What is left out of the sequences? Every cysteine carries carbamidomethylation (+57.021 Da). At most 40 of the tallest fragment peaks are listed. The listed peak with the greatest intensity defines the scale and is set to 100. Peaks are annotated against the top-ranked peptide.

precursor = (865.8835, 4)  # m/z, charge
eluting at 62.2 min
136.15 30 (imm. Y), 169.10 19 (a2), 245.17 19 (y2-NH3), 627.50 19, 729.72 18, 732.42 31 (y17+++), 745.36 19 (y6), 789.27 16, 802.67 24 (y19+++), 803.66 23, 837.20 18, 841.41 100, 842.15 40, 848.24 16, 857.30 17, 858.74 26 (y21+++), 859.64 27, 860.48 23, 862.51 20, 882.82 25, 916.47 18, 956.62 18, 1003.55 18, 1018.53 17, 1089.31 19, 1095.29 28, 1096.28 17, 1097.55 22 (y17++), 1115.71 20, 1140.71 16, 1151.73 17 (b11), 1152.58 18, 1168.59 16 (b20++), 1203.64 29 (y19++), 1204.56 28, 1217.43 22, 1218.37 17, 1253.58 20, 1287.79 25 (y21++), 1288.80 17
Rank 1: VPPFVFQAPAPDYHLDYCSMYTDHSVCSR as its M+1 isotope
Chance of being right: 25%
Alternatives: VPPFVFQ(deam)APAPDYHLDYCSMYTDHSVCSR (prob. 25%)
Measured neutral mass: 3459.505 Da (M+1 peak)

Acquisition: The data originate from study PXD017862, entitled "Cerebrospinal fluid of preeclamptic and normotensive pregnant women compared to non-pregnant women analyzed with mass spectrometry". Organism: Homo sapiens. The sample: material: cerebrospinal fluid. The protease used was trypsin. How were the spectra acquired? On Orbitrap Fusion Lumos, using HCD. Fragment tolerance: 0.5 m/z.